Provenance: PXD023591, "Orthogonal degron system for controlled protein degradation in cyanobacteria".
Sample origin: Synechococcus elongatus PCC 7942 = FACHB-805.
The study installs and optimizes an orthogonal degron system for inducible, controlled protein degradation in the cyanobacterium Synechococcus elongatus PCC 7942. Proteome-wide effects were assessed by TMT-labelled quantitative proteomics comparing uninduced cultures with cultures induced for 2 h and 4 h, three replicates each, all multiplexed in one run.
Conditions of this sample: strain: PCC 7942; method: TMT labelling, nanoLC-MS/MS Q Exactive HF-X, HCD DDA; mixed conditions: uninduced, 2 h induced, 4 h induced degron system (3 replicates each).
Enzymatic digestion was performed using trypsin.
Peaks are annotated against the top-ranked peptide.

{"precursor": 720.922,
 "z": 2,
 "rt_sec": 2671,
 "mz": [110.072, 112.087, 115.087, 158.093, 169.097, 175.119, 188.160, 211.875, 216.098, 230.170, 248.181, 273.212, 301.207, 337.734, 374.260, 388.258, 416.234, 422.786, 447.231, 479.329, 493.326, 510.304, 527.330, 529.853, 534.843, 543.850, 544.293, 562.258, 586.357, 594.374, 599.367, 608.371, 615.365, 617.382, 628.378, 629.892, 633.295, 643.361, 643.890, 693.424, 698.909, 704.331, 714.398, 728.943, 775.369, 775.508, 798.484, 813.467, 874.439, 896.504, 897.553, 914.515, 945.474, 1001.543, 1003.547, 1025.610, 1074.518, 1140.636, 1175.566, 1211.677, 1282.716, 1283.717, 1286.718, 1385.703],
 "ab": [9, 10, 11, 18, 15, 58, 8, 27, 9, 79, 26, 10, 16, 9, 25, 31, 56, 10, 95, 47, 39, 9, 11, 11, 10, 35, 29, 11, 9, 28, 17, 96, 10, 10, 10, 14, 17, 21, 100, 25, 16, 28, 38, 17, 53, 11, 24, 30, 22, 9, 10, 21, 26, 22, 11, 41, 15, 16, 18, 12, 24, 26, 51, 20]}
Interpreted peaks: R-NH3 immonium 112.087, y1-NH3 158.093, y1 175.119, cleaved tag 230.170, a1 273.212, b1 301.207, b2 416.234, y5-NH3 510.304, y5 527.330, b3 544.293, a4 615.365, y6 628.378, b4 643.361, b5 714.398, y8 798.484, b6 813.467, b7-H2O 896.504, y9 897.553, b7 914.515, y10 1025.610, y11 1140.636
Possible identities: {"(+229.16)-ADQVAVTPALAR": "99%"}
Modifications: a TMT 6/10/11-plex tag on the N-terminus; Explained intensity: 32%; Bonds covered: 8 of 11; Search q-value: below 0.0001; Measured neutral mass: 1439.829 Da
Probable second peptide in the scan: (+229.16)-SK(+229.16)TPLTEAVAAADSQGR (3+, m/z 720.74): y4 447.231, y5 562.258, y6 633.295, y7 704.331, y8 775.369, b3 775.508, y9 874.439, y10 945.474, y11 1074.518, y12 1175.566, y14 1385.703